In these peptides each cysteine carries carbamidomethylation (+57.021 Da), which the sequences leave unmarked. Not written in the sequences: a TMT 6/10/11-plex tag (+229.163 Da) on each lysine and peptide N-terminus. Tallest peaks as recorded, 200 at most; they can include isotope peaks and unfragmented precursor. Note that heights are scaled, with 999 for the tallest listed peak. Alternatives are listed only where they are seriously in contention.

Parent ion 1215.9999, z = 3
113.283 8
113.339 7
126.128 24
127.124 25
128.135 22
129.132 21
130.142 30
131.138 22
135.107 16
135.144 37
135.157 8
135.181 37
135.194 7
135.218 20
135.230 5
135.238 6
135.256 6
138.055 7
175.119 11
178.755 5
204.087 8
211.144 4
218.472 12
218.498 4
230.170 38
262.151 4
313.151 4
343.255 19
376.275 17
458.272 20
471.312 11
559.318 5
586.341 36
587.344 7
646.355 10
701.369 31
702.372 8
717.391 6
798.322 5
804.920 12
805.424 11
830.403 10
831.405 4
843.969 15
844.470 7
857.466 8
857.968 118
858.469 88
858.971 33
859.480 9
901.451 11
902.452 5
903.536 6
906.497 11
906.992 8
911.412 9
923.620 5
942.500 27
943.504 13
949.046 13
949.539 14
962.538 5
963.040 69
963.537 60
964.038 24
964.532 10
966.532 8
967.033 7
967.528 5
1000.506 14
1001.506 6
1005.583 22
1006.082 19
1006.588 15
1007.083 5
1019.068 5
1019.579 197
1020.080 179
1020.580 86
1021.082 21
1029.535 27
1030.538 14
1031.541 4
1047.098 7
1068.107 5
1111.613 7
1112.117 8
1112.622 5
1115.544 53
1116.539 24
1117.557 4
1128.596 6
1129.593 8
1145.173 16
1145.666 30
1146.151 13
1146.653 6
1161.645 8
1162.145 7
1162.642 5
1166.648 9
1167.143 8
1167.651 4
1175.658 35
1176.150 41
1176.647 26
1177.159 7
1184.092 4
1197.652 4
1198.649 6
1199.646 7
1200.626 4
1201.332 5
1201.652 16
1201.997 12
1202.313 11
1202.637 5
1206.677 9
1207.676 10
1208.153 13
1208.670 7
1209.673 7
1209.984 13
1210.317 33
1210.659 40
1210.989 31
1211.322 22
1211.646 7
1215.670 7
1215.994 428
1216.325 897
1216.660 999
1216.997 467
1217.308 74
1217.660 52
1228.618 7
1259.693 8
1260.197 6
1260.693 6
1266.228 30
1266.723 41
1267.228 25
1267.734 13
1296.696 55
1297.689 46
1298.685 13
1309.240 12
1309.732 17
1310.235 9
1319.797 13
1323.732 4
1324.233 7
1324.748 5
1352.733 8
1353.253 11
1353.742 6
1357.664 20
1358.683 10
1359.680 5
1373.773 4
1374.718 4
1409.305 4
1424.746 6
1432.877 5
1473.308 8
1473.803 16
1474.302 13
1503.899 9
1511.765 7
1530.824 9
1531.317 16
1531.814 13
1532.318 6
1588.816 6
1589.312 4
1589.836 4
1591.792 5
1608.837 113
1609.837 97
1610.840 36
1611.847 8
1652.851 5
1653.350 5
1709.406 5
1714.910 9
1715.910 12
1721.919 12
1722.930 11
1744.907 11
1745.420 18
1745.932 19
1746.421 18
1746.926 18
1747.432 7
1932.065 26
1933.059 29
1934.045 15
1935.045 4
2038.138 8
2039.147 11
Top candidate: LQDDEAVDIEKPLLPSQPAVSPQASTPVSR 0.99
PTMs: only the fixed ones
Error: +3.1 ppm
Matched intensity: 86%
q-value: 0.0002
Protein: TP53-binding protein 1 (Tp53bp1, F1M842)
Position in protein: 411-440
Species: Rattus norvegicus
Residues whose order the peaks leave open: P22-Q23, P27-V28
Assignments: 126.128 tag reporter, 127.124 tag reporter, 128.135 tag reporter, 129.132 tag reporter, 130.142 tag reporter, 131.138 tag reporter, 175.119 y1, 211.144 int(PL), 230.170 cleaved tag, 262.151 y2, 313.151 int(PSQ), 343.255 b1, 458.272 y4, 471.312 b2, 559.318 y5, 586.341 b3, 587.344 b3 13C, 646.355 y6, 701.369 b4, 702.372 b4 13C, 717.391 y7, 804.920 y16(2+), 805.424 y16(2+) 13C, 830.403 b5, 831.405 b5 13C, 857.968 b11(2+), 858.469 b11(2+) 13C, 858.971 b11(2+) 13C2, 859.480 b11(2+) 13C3, 901.451 b6, 902.452 b6 13C, 906.497 b12(2+), 906.992 b12(2+) 13C, 942.500 y9, 943.504 y9 13C, 963.040 b13(2+), 963.537 b13(2+) 13C, 964.038 b13(2+) 13C2, 964.532 b13(2+) 13C3, 966.532 y19(2+), 967.033 y19(2+) 13C, 967.528 y19(2+) 13C2, 1000.506 b7, 1001.506 b7 13C, 1019.579 b14(2+), 1020.080 b14(2+) 13C, 1020.580 b14(2+) 13C2, 1021.082 b14(2+) 13C3, 1029.535 y10, 1030.538 y10 13C, 1031.541 y10 13C2, 1068.107 b15(2+), 1111.613 b16(2+), 1112.117 b16(2+) 13C, 1112.622 b16(2+) 13C2, 1115.544 b8, 1116.539 b8 13C, 1128.596 y11, 1129.593 y11 13C, 1145.173 y20(2+), 1145.666 y20(2+) 13C, 1166.648 b17-18(2+), 1167.143 b17-18(2+) 13C, 1167.651 b17-18(2+) 13C2, 1175.658 b17(2+), 1176.150 b17(2+) 13C, 1176.647 b17(2+) 13C2, 1177.159 b17(2+) 13C3, 1199.646 y12, 1200.626 a9, 1209.984 precursor-18(3+), 1210.317 precursor-17(3+), 1210.659 precursor-17(3+) 13C, 1210.989 precursor-17(3+) 13C2, 1211.322 precursor-17(3+) 13C3, 1215.994 precursor(3+), 1216.325 precursor(3+) 13C, 1216.660 precursor(3+) 13C2, 1216.997 precursor(3+) 13C3, 1228.618 b9, 1259.693 b19(2+), 1260.197 b19(2+) 13C, 1260.693 b19(2+) 13C2, 1266.228 y22(2+), 1266.723 y22(2+) 13C, 1267.228 y22(2+) 13C2, 1267.734 y22(2+) 13C3, 1296.696 y13, 1297.689 y13 13C, 1298.685 y13 13C2, 1309.240 b20(2+), 1309.732 b20(2+) 13C, 1310.235 b20(2+) 13C2, 1323.732 y23(2+), 1324.233 y23(2+) 13C, 1352.733 b21(2+), 1357.664 b10, 1424.746 y14, 1473.308 y26(2+), 1473.803 y26(2+) 13C, 1474.302 y26(2+) 13C2, 1511.765 y15, 1530.824 y27(2+), 1531.317 y27(2+) 13C, 1531.814 y27(2+) 13C2, 1532.318 y27(2+) 13C3, 1591.792 y16-17, 1608.837 y16, 1609.837 y16 13C, 1610.840 y16 13C2, 1611.847 y16 13C3, 1714.910 b11, 1715.910 b11 13C, 1721.919 y17, 1722.930 y17 13C, 1932.065 y19, 1933.059 y19 13C, 2038.138 b14, 2039.147 b14 13C

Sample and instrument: Sample from Rattus norvegicus. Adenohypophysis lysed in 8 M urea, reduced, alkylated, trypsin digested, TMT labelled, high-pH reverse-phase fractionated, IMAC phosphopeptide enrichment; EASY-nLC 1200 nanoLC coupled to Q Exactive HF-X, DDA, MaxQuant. Experimental condition: material: adenohypophysis; multiplexed conditions: negative control and GnRH (gonadorelin) treated. enzyme=trypsin. Peptides were fragmented with HCD.